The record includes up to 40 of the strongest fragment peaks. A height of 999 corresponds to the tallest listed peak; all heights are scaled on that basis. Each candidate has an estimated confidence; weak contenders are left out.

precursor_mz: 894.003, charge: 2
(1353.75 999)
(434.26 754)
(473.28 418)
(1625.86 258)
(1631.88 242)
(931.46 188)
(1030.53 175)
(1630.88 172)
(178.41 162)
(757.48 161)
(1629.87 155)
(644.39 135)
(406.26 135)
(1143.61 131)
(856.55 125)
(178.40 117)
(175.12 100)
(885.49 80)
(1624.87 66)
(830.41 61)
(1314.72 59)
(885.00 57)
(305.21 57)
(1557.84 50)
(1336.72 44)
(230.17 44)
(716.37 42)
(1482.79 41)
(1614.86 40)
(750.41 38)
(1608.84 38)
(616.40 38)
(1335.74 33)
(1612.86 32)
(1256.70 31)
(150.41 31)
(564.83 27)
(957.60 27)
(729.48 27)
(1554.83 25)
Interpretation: [+304.2071]-EPLLVTNGADNALR - 99%
Modified residues: a TMTpro tag on the N-terminus; Intensity explained: 72%; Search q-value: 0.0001; Order taken from the database: G8-D10, N11-L13
Peak annotations: 1353.75 (y13); 434.26 (b1); 473.28 (y4); 931.46 (y9); 1030.53 (y10); 757.48 (b4); 644.39 (b3); 406.26 (a1); 1143.61 (y11); 856.55 (b5); 175.12 (y1); 885.49 (precursor-NH3++); 830.41 (y8); 1314.72 (b10); 885.00 (precursor-H2O++); 305.21 (intact tag); 1336.72 (y13-NH3); 716.37 (y7); 616.40 (a3); 1335.74 (y13-H2O); 1256.70 (y12); 957.60 (b6); 729.48 (a4)

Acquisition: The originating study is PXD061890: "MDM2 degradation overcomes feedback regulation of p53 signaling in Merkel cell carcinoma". The sample material stems from Homo sapiens. The enzyme used for digestion was trypsin. Instrument used: Orbitrap Fusion Lumos. Fragmentation used: HCD.